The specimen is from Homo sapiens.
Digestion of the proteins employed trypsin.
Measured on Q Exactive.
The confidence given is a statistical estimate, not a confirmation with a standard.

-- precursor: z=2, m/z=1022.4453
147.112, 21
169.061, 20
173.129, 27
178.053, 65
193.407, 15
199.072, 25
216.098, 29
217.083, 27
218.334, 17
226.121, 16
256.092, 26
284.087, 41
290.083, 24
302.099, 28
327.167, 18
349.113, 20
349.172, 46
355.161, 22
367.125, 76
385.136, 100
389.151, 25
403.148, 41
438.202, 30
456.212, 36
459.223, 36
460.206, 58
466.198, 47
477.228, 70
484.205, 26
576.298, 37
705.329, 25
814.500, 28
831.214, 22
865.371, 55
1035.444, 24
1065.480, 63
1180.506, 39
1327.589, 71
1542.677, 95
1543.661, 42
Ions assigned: {"y(1)": 147.112, "b(2)-H2O": 169.061, "DT-H2O internal": 199.072, "SQ internal": 216.098, "DT internal": 217.083, "b(3)-H2O": 284.087, "C(cam)E internal": 290.083, "b(3)": 302.099, "y(3)": 349.172, "b(4)-H2O": 385.136, "C(cam)EV internal": 389.151, "b(4)": 403.148, "y(4)-H2O": 459.223, "y(4)-NH3": 460.206, "y(4)": 477.228, "b(5)-H2O": 484.205, "y(5)": 576.298, "y(6)": 705.329, "y(7)": 865.371, "y(9)": 1065.480, "y(10)": 1180.506, "y(11)": 1327.589, "y(13)": 1542.677}
Proposed sequence: EGDTVSQFDSIC(cam)EVQSDK
Reliability: high
Precursor mass error: +1.1 ppm; Share of listed intensity explained: 65%; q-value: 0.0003; Protein match: Lipoamide acyltransferase component of branched-chain alpha-keto acid dehydrogenase complex, mitochondrial (DBT, P11182); Location: 88-105; Neutral mass: 2042.876 Da